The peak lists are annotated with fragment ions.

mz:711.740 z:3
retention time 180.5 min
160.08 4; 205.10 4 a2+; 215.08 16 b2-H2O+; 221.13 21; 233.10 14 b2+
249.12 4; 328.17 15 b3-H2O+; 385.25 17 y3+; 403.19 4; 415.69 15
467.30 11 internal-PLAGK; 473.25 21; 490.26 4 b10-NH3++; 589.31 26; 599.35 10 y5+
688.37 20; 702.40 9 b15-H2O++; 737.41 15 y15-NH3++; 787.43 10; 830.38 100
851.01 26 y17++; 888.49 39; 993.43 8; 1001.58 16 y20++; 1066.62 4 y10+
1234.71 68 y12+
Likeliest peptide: MTLSPLAGKPAPASVLVDIPR 0.90
Formula: C96H165N25O27S
Share of listed intensity explained: 46%
Bond coverage: 7 of 20
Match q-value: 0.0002
Protein's organism: Pseudomonas putida

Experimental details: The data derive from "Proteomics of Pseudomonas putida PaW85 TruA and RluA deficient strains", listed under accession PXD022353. The sample was prepared from Pseudomonas putida KT2440. Conditions of this sample: strain: PaW85 (KT2440 isogenic); material: whole cells; genotype: rluA deletion; medium: M9 glucose + casamino acids; time: mid-log phase. For digestion, trypsin was used. Measurements were performed with LTQ Orbitrap XL as the instrument.